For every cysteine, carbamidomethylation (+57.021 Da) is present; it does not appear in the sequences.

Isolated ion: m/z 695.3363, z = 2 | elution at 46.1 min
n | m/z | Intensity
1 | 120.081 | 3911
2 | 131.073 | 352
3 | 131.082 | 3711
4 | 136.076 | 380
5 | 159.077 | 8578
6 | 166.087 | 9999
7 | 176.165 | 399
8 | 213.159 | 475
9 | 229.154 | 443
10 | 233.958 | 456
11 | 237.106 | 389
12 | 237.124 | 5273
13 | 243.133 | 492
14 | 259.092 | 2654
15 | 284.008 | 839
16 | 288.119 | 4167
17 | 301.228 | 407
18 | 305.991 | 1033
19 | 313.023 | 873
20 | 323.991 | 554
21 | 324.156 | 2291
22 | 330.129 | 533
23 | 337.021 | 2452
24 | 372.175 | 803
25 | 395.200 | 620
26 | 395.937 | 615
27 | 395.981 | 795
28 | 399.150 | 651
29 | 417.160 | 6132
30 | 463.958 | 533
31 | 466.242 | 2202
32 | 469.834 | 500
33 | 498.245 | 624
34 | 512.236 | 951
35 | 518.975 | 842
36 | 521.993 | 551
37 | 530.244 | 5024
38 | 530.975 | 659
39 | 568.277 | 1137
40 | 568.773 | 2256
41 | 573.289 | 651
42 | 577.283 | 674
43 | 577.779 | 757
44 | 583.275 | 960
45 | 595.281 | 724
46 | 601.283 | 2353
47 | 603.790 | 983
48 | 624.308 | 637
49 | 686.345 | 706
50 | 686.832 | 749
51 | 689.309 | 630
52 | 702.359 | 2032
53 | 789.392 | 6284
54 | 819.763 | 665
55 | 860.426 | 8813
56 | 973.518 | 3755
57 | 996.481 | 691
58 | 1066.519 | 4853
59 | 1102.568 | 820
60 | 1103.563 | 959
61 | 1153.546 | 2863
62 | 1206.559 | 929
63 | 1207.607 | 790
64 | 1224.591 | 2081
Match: SAEELASGHLASAF (99%)
Share of listed intensity explained: 80% | Bonds covered: 10 of 13 | Source protein: GPI-anchor transamidase component PIGS (PIGS, Q96S52) | Taxon: Homo sapiens
Fragment matches:
m/z 166.087: y1 +F
m/z 237.124: y2 +A
m/z 324.156: y3 +S
m/z 395.200: y4 +A
m/z 702.359: y7 +GHL
m/z 789.392: y8 +S
m/z 860.426: y9 +A
m/z 973.518: y10 +L
m/z 1102.568: y11 +E
m/z 159.077: b2 +SA
m/z 288.119: b3 +E
m/z 417.160: b4 +E
m/z 530.244: b5 +L
m/z 601.283: b6 +A
m/z 498.245: b10^2+
m/z 1066.519: b11 +A
m/z 1153.546: b12 +S
m/z 577.283: b12^2+
m/z 1224.591: b13 +A
m/z 399.150: b4-H2O
m/z 512.236: b5-H2O
m/z 583.275: b6-H2O
m/z 568.277: b12-H2O^2+
m/z 1206.559: b13-H2O
m/z 603.790: b13-H2O^2+
m/z 131.082: a2
m/z 573.289: a6
m/z 686.832: precursor-NH3^2+
m/z 243.133: int EL
m/z 259.092: int EE
m/z 330.129: int AEE
m/z 372.175: int EEL
m/z 120.081: immonium F
m/z 1103.563: y11 isotope

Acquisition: The sample material stems from Homo sapiens. Method used for fragmentation: HCD.